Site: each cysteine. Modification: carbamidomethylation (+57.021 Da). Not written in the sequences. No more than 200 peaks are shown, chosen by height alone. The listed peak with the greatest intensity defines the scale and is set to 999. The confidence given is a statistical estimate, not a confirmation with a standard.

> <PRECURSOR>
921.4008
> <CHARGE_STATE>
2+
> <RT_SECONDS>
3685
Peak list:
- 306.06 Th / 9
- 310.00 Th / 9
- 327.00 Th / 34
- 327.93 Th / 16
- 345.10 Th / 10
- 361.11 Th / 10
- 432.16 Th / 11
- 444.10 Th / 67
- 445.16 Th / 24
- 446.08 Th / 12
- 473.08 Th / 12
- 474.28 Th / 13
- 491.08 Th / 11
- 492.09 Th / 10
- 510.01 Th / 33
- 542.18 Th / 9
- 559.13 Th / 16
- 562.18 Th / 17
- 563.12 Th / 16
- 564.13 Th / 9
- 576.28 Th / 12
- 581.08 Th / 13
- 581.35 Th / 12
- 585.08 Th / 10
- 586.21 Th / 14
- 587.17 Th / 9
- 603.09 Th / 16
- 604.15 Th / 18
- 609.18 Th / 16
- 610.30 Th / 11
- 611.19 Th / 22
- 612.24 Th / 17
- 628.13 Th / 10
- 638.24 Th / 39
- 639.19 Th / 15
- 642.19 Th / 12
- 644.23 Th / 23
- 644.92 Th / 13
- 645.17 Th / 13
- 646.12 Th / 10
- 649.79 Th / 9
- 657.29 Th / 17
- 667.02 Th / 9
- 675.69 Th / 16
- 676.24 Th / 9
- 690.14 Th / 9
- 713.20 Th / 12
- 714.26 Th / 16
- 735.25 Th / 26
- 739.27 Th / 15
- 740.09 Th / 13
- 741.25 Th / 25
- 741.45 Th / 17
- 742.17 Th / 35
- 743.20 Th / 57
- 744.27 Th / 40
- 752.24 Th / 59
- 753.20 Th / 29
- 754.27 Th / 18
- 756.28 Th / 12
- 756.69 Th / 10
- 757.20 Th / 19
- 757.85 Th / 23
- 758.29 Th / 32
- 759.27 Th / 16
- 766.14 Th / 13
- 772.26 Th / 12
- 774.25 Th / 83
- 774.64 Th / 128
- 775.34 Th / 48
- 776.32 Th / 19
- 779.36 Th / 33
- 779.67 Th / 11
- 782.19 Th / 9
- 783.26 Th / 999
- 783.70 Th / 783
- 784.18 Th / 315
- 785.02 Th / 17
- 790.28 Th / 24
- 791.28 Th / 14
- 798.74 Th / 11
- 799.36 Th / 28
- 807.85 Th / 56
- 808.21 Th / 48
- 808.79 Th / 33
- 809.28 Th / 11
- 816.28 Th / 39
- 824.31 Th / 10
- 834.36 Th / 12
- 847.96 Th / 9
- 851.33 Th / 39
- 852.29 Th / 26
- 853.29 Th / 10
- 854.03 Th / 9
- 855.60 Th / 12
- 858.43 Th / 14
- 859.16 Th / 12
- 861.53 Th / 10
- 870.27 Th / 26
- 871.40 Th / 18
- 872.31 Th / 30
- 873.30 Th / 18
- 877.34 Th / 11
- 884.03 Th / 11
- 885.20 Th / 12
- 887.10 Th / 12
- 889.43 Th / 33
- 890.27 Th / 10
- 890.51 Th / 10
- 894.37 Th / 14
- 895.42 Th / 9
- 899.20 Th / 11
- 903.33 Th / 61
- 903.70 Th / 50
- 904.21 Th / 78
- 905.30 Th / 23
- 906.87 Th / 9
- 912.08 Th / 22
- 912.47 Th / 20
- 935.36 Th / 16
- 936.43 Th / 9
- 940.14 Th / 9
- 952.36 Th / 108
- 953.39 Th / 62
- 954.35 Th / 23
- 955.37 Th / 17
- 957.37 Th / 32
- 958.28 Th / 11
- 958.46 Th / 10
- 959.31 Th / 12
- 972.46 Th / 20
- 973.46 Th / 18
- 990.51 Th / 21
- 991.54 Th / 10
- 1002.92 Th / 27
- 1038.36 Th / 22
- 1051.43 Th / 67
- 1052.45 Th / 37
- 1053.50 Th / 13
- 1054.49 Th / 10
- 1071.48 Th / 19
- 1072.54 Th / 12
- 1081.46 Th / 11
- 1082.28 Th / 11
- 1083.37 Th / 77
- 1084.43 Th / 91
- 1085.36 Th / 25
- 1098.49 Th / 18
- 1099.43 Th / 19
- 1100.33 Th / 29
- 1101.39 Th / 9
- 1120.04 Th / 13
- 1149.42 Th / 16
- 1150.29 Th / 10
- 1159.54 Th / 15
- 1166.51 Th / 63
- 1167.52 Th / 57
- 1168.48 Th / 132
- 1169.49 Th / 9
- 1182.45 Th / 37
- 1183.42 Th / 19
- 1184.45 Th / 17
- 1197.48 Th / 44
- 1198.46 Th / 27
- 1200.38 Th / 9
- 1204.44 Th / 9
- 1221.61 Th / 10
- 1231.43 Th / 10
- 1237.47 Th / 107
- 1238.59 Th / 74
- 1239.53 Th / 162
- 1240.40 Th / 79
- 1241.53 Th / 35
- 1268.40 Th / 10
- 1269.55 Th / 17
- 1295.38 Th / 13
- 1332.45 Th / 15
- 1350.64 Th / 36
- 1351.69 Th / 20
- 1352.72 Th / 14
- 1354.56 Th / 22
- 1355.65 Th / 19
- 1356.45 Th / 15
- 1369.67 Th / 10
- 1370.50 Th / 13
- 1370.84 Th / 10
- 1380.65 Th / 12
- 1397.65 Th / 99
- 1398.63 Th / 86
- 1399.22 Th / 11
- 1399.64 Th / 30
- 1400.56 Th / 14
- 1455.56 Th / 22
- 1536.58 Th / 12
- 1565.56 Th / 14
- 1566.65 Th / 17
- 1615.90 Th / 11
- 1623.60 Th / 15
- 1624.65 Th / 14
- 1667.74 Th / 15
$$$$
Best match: FEPNDGPQSQMTGFMR, 0.99
Modifications: none | Theoretical neutral mass: 1840.7873 Da | Precursor mass error: -0.1 ppm | Intensity explained: 25% | Stretches of unproven order: F1-E2, P3-N4, P7-Q8, M11-R16
Ion assignments:
y6 742.17
y14-H2O²⁺ 774.64
y14²⁺ 783.26
y7 870.27
y7+i 871.40
prec-H2O²⁺ 912.47
y8 957.37
y8+i 958.28
b10-NH3 1083.37
b10 1100.33
b10+i 1101.39
y10 1182.45
y10+i 1183.42
y11 1239.53
y11+i 1240.40
y12 1354.56
y12+i 1355.65

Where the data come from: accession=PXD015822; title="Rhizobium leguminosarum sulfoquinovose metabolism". The sample comes from Rhizobium cf. leguminosarum. Experimental condition: material: whole cell lysate; treatment: sulfoquinovose. Cleaved with trypsin. Instrument and fragmentation method: LTQ Orbitrap Elite, CID. Low-resolution MS/MS; allow 0.5 m/z on fragment masses.